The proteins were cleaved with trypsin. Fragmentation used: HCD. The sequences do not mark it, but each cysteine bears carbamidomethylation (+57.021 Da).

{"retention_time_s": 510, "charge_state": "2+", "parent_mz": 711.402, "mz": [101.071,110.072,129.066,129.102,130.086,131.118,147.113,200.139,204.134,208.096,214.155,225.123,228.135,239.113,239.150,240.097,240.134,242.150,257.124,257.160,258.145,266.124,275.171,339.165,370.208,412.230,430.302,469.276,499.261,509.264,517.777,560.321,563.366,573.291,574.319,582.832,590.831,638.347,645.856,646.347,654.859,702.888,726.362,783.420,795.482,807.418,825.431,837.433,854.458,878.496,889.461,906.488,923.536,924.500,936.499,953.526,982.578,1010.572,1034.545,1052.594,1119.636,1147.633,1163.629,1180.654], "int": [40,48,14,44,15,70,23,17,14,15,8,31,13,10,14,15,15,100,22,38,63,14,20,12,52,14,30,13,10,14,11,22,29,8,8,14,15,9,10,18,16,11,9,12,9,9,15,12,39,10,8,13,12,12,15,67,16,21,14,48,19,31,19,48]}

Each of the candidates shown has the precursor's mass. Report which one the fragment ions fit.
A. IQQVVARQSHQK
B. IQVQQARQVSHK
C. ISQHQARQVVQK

IQQVVARQSHQK, choice A.

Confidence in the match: 0.99
Ion assignments:
ion	m/z
Imm-Q	101.07
Imm-H	110.07
y1-H2O+	129.10
y1-NH3+	130.09
y1+	147.11
internal QV-CO	200.14
a2+	214.16
b2-NH3+	225.12
internal QV	228.14
b2+	242.15
internal QQ	257.12
y2-H2O+	257.16
y2-NH3+	258.15
internal HQ	266.12
y2+	275.17
b3+	370.21
y3+	412.23
b4+	469.28
y4+	499.26
b10++	574.32
y10++	590.83
b11++	638.35
y11-H2O++	645.86
y11-NH3++	646.35
y11++	654.86
prec-NH3++	702.89
y6+	783.42
b7+	795.48
y7-NH3+	837.43
y7+	854.46
b8+	923.54
y8-NH3+	936.50
y8+	953.53
a9+	982.58
b9+	1010.57
y9+	1052.59
a10+	1119.64
b10+	1147.63
y10-NH3+	1163.63
y10+	1180.65